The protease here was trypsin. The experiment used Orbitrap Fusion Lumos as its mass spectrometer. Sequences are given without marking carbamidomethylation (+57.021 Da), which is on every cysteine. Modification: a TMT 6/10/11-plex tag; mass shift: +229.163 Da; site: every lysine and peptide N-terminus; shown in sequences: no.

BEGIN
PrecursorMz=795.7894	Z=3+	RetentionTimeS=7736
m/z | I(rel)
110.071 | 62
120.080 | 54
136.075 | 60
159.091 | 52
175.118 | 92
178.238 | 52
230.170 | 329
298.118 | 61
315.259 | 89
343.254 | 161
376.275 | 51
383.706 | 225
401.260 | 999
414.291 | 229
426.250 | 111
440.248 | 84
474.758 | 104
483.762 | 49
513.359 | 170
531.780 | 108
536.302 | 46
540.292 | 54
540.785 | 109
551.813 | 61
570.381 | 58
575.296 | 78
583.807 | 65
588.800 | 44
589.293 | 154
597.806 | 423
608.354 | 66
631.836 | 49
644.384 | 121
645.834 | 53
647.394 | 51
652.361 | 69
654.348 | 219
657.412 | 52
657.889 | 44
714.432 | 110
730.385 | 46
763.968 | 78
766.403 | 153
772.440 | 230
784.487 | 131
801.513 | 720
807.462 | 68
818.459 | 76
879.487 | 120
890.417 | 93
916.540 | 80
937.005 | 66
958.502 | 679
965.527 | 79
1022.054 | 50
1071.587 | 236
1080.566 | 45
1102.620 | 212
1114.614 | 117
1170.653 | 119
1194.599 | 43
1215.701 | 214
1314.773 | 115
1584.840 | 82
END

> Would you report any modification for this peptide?
No.

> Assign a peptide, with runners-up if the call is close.
IAVGSDADIVIWDPKATR
Confidence: firm

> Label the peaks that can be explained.
159.09 = imm W, 175.12 = y1+, 230.17 = tag ion, 315.26 = a1+, 343.25 = b1+, 401.26 = y5++, 414.29 = b2+, 513.36 = b3+, 551.81 = y7++, 570.38 = b4+, 608.35 = y8++, 657.41 = b5+, 657.89 = y9++, 714.43 = y10++, 772.44 = b6+, 784.49 = y5-NH3+, 801.51 = y5+, 807.46 = y12++, 916.54 = y6+, 937.01 = y15++, 958.50 = b8+, 1022.05 = y17++, 1071.59 = b9+, 1102.62 = y7+, 1170.65 = b10+, 1215.70 = y8+, 1314.77 = y9+, 1584.84 = b13+

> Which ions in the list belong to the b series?
b1, b2, b3, b4, b5, b6, b8, b9, b10 and b13.